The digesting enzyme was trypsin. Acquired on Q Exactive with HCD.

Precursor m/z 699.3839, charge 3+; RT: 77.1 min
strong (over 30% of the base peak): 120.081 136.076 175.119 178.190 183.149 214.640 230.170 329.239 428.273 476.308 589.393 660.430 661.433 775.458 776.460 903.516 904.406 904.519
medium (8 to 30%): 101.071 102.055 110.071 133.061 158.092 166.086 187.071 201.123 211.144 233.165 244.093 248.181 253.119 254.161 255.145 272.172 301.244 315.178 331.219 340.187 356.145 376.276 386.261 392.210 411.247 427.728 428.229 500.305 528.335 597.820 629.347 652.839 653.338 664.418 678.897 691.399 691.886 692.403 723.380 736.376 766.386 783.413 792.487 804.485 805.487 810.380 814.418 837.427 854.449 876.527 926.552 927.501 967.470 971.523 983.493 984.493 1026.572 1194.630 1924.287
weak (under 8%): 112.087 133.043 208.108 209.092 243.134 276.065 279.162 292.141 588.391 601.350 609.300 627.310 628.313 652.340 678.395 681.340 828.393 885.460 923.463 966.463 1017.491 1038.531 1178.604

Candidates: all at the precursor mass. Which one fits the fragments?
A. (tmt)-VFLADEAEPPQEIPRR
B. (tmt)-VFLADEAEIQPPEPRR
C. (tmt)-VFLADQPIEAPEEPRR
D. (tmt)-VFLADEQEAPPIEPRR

Best fit: C
Tally of matched b and y ions: 9 for A, 10 for B, 16 for C and 10 for D.

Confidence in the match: 0.99
Peak labels:
101.071  imm(Q)
102.055  imm(E)
112.087  imm(R-NH3)
120.081  imm(F)
158.092  y1-NH3
175.119  y1
214.640  y3++
230.170  intact tag
279.162  y4++
301.244  a1
329.239  b1
331.219  y2
340.187  PIE internal
356.145  PEE internal
392.210  y6++
411.247  y3-NH3
427.728  y7++
428.273  y3
476.308  b2
589.393  b3
609.300  PEEPR internal
652.340  y11-H2O++
652.839  y11-NH3++
660.430  b4
766.386  y6-NH3
775.458  b5
783.413  y6
837.427  y7-NH3
854.449  y7
903.516  b6
904.519  b6 iso1
966.463  y8-NH3
983.493  y8